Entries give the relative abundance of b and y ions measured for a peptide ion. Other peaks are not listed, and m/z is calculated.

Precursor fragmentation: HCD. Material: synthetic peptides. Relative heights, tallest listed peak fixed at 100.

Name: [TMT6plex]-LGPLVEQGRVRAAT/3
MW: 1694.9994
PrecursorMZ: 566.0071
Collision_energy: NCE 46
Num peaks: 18
120.07 8 y1
191.10 2 y2
343.25 22 b1
365.72 1 y7^2
400.28 100 b2
418.24 4 y4
429.75 7 y8^2
497.33 7 b3
517.31 6 y5
543.80 1 y10^2
590.36 2 b9^2
610.41 45 b4
639.89 2 b10^2
677.38 4 y13^2
709.48 8 b5
730.43 1 y7
838.52 3 b6
987.53 1 y9

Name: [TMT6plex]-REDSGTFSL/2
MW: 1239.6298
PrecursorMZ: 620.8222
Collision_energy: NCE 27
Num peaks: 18
132.10 6 y1
219.13 33 y2
359.19 4 b4^2
366.20 7 y3
386.27 3 b1
387.70 3 b5^2
438.22 11 b6^2
511.76 52 b7^2
515.31 4 b2
555.27 100 b8^2
611.30 17 y6
630.34 31 b3
717.37 2 b4
726.33 2 y7
774.39 2 b5
875.44 10 b6
1022.51 15 b7
1109.54 4 b8

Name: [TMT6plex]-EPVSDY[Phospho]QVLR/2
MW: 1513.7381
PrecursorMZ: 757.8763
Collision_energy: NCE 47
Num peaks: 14
175.12 100 y1
288.20 26 y2
359.21 92 b1
387.27 9 y3
456.27 22 b2
515.33 7 y4
555.33 27 b3
757.39 50 b5
758.36 30 y5
873.39 2 y6
960.42 6 y7
1000.42 7 b6
1059.49 4 y8
1156.54 9 y9